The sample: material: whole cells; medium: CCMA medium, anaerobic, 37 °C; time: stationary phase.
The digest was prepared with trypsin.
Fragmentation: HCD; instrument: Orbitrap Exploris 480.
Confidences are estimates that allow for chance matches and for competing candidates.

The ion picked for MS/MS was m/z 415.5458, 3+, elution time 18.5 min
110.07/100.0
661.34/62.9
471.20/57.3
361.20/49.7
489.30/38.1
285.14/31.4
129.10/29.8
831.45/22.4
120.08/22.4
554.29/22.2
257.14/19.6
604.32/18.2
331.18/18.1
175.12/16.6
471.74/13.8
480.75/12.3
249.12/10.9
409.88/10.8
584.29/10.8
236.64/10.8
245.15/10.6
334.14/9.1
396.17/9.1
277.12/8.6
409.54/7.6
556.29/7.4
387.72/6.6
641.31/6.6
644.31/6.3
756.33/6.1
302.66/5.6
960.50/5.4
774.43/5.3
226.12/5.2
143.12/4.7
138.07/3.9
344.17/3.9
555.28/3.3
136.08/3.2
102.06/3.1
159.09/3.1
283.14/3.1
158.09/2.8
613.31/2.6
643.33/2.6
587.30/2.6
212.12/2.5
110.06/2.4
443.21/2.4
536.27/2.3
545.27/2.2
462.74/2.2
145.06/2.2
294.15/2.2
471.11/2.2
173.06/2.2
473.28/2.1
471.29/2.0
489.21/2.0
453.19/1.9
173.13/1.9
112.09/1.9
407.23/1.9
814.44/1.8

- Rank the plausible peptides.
  #1 HFEGLGDKWR (prob. 99%)

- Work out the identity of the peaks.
  y1+ = 175.12, y2+ = 361.20, y3+ = 489.30, y3++ = 245.15, y4+ = 604.32, y4++ = 302.66, y5+ = 661.34, y5++ = 331.18, y6+ = 774.43, y6++ = 387.72, y7+ = 831.45, y8+ = 960.50, y8++ = 480.75, y9++ = 554.29, b2+ = 285.14, b4+ = 471.20, b5+ = 584.29, b6+ = 641.31, b7+ = 756.33, y1-NH3+ = 158.09, y2-NH3+ = 344.17, y3-NH3++ = 236.64, y4-NH3+ = 587.30, y4-NH3++ = 294.15, y5-NH3+ = 644.31, y8-H2O++ = 471.74, y9-H2O++ = 545.27, b3-H2O+ = 396.17, b4-H2O+ = 453.19, a2+ = 257.14, a4+ = 443.21, a5+ = 556.29, a6+ = 613.31, p-H2O+++ = 409.54, GD-CO internal = 145.06, GD internal = 173.06, FE-CO internal = 249.12, FE internal = 277.12, FEG internal = 334.14, immonium E = 102.06, immonium H = 110.07, immonium R-NH3 = 112.09, immonium F = 120.08, immonium W = 159.09, p-H2O+++ M+1 = 409.88

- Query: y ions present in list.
  y1, y2, y3, y4, y5, y6, y7, y8 and y9.

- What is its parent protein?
  Uncharacterized protein (DVU_0501, Q72ER8, Nitratidesulfovibrio vulgaris), residues 4 to 13.